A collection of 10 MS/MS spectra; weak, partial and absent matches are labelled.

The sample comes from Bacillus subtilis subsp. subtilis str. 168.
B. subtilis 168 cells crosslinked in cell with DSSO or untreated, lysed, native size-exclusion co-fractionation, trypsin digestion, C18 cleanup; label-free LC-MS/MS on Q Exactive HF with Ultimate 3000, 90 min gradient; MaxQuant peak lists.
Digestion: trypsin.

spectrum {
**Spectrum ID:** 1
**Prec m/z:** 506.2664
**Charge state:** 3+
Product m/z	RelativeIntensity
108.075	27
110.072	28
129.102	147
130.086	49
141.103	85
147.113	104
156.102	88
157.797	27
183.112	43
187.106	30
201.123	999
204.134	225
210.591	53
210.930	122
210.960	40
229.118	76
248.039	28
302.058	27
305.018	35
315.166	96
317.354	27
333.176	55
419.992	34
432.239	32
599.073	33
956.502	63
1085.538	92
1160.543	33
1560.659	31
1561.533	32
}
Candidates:
1) DISEIREELVEGK, probability 0.90
Peak annotations:
129.10  y1-H2O
130.09  y1-NH3
147.11  y1
187.11  y2-NH3
201.12  a2
204.13  y2
229.12  b2
315.17  y3-H2O
333.18  y3
432.24  y4
1085.54  b9

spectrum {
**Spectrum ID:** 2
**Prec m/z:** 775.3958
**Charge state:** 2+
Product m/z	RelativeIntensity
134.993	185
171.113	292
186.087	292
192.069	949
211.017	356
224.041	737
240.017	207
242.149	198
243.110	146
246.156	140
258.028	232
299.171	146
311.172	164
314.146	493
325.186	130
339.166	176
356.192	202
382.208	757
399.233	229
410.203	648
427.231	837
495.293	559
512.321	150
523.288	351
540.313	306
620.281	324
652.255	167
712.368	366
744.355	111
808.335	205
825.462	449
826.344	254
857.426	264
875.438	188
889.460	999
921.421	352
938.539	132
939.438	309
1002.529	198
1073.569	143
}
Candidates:
1) ANIAENVKM(ox)GM(ox)IAR, probability 0.90
Peak annotations:
186.09  b2
246.16  y2
299.17  b3
712.37  b7

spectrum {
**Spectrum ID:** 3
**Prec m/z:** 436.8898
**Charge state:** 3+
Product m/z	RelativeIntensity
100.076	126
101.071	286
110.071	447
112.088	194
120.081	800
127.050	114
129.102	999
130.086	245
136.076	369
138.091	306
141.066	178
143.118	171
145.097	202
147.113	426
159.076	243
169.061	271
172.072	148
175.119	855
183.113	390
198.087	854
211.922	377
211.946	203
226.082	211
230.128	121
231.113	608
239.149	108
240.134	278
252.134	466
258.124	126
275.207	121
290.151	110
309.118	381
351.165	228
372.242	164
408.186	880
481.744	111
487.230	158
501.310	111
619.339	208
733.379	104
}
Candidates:
1) QFATGANSEQKK, probability 0.90
Peak annotations:
101.07  a1
120.08  immonium F
129.10  y1-H2O
130.09  y1-NH3
147.11  y1
258.12  b2-H2O
275.21  y2
481.74  y9++
487.23  b5-H2O
619.34  y5
733.38  y6

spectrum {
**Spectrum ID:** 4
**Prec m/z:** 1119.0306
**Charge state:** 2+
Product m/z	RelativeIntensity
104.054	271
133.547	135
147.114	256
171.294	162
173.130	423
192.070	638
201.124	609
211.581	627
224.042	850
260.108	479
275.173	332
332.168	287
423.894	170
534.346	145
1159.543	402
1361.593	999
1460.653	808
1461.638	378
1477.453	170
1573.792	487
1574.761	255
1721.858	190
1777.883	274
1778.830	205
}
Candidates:
1) SLMQGFIVSDYSDRFSEGAK, probability 0.90
Peak annotations:
104.05  immonium M
147.11  y1
173.13  a2
201.12  b2
260.11  MQ internal
275.17  y3
332.17  b3
1159.54  y10
1361.59  y12
1460.65  y13

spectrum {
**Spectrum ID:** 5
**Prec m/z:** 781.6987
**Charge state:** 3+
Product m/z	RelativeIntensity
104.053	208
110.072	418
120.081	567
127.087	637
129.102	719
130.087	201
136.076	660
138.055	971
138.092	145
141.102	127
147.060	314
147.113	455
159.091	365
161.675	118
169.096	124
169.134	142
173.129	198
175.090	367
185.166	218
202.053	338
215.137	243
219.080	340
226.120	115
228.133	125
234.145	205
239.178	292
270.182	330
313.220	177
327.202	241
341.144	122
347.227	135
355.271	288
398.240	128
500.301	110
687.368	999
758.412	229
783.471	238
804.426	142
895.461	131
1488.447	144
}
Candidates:
1) AM[+15.9949]PAVHSLLNDC[+71.0371]DMAPQDLSK, probability 0.85
Peak annotations:
104.05  immonium M
110.07  immonium H
129.10  y1-H2O
130.09  y1-NH3
147.11  y1
219.08  b2
234.15  y2
341.14  PQD internal
347.23  y3
687.37  y6
758.41  y7

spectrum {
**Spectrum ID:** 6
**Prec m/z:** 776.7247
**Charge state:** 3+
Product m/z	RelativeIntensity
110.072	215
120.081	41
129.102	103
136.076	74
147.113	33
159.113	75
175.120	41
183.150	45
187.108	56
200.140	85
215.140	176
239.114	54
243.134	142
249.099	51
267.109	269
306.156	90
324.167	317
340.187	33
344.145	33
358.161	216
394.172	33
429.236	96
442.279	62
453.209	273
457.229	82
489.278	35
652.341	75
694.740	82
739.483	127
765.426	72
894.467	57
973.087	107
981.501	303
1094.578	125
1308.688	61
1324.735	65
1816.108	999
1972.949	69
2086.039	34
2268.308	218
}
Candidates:
1) ELIDVLYERFDDLSEDTKK, probability 0.60
Peak annotations:
120.08  immonium F
129.10  y1-H2O
136.08  immonium Y
147.11  y1
215.14  a2
243.13  b2
1972.95  y16
2086.04  y17

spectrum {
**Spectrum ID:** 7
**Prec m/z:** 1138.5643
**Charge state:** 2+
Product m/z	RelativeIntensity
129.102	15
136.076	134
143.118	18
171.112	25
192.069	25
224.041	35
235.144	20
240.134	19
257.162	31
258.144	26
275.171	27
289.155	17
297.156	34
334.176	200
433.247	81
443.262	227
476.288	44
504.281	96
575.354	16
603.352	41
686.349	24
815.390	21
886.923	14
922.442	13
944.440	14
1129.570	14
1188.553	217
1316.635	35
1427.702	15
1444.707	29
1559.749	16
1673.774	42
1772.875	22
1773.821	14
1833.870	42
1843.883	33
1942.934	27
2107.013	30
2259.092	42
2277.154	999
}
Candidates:
1) GIYVAVNDQKPFEENEPAQK, probability 0.99
Peak annotations:
129.10  y1-H2O
136.08  immonium Y
143.12  a2
171.11  b2
257.16  y2-H2O
258.14  y2-NH3
275.17  y2
297.16  PAQ internal
334.18  b3
433.25  b4
443.26  y4
476.29  a5
504.28  b5
575.35  a6
603.35  b6
686.35  y6
815.39  y7
886.92  y15++
922.44  y16++
944.44  y8
1129.57  precursor-H2O++
1188.55  y10
1316.64  y11
1444.71  y12
1559.75  y13
1673.77  y14
1833.87  b16
1843.88  y16
1942.93  y17

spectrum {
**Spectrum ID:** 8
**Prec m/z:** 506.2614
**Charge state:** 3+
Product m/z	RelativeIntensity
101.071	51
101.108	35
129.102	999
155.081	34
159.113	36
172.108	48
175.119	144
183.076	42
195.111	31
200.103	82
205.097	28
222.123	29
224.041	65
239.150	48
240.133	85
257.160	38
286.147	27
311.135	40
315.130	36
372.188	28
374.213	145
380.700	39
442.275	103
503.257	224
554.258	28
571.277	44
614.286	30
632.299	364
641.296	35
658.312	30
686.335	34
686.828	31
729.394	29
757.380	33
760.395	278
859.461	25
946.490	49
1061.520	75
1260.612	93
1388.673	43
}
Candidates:
1) KQAQDSVKEEAQR, probability 0.99
Peak annotations:
101.07  immonium Q
101.11  a1
172.11  QA-CO internal
175.12  y1
200.10  QA internal
239.15  b2-H2O
240.13  b2-NH3
257.16  b2
286.15  b5++
315.13  AQD internal
372.19  y6-NH3++
374.21  y3
380.70  y6++
503.26  y4
554.26  b5-NH3
571.28  b5
614.29  y5-H2O
632.30  y5
641.30  b6-NH3
658.31  b6
686.34  y12-NH3++
757.38  b7
760.40  y6
859.46  y7
946.49  y8
1061.52  y9
1260.61  y11
1388.67  y12

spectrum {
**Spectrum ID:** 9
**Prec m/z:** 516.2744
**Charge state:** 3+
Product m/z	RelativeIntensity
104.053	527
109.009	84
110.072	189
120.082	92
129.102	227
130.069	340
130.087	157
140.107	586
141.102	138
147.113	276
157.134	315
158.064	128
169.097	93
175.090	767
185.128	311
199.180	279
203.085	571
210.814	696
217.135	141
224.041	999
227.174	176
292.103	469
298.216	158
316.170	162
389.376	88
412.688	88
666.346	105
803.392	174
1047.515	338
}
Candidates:
1) MALLAPFHFDASVK, probability 0.90
Peak annotations:
104.05  immonium M
110.07  immonium H
120.08  immonium F
129.10  y1-H2O
130.09  y1-NH3
147.11  y1
175.09  a2
203.09  b2
316.17  b3
666.35  y6
803.39  y7
1047.52  y9

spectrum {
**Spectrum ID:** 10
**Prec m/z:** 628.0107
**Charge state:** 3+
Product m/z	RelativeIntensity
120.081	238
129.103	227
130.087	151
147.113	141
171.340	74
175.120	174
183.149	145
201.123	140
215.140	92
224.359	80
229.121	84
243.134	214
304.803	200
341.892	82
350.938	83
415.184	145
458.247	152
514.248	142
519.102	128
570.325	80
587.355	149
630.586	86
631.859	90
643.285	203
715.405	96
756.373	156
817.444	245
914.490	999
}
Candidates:
1) LEVDADLVIPNQDLSLK, probability 0.90
Peak annotations:
129.10  y1-H2O
130.09  y1-NH3
147.11  y1
201.12  LS internal
215.14  a2
243.13  b2
415.18  EVDA internal
643.29  b6
756.37  b7
817.44  y7
914.49  y8